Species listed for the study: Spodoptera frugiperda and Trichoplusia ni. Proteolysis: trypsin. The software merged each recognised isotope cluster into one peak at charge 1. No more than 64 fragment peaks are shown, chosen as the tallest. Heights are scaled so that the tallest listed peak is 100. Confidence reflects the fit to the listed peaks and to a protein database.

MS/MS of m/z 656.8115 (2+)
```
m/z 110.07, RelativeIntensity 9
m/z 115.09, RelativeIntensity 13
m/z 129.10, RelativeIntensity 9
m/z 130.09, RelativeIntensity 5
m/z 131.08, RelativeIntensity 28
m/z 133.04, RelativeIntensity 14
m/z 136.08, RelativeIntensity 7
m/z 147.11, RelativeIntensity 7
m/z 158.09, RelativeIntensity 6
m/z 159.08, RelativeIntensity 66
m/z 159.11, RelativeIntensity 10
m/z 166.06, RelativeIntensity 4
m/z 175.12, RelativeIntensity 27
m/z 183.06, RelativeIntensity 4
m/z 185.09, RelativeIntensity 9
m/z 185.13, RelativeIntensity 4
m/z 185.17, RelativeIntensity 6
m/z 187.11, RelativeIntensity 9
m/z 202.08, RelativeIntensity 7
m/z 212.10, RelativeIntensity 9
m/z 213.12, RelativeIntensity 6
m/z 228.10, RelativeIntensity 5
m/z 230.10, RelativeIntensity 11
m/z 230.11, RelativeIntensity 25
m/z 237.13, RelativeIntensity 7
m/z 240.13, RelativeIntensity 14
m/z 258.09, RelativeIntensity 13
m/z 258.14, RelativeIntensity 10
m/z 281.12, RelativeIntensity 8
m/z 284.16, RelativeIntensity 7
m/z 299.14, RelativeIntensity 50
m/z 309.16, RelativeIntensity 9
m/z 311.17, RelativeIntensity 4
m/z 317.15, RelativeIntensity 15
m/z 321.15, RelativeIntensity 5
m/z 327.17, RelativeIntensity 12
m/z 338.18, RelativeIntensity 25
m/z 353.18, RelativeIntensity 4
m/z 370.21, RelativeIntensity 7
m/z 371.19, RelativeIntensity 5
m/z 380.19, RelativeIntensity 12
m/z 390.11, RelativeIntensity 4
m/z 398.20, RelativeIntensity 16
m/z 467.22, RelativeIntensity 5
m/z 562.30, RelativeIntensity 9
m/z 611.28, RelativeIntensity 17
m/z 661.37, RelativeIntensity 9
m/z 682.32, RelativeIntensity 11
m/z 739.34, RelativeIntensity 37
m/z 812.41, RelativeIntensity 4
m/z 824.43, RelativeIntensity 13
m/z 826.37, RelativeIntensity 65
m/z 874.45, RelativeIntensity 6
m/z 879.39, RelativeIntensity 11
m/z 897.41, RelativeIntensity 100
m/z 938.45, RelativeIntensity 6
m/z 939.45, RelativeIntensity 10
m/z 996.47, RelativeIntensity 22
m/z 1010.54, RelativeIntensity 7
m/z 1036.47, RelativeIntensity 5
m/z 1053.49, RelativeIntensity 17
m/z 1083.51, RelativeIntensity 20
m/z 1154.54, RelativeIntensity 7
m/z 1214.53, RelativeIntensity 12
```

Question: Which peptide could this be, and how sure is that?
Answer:
#1 SAASVASGAGSEYR, probability 0.99

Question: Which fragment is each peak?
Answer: {"175.12": "y1", "338.18": "y2", "467.22": "y3", "611.28": "y5", "682.32": "y6", "739.34": "y7", "826.37": "y8", "897.41": "y9", "996.47": "y10", "1083.51": "y11", "1154.54": "y12", "159.08": "b2", "230.11": "b3", "317.15": "b4", "158.09": "y1-NH3", "321.15": "y2-NH3", "879.39": "y9-H2O", "212.10": "b3-H2O", "299.14": "b4-H2O", "398.20": "b5-H2O", "131.08": "a2", "159.11": "SV-CO internal", "187.11": "SV internal", "240.13": "ASV-H2O internal", "258.14": "ASV internal", "136.08": "immonium Y"}

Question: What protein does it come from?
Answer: RRP12-like protein (LOC118274901, A0A9R0EWI9, Spodoptera frugiperda), residues 1309 to 1322 (not unique: other genes encoding it, 1).

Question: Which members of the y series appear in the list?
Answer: y1, y2, y3, y5, y6, y7, y8, y9, y10, y11 and y12.

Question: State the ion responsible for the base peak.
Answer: m/z 897.41 represents y9, namely the last 9 residues (ASGAGSEYR), charge 1+.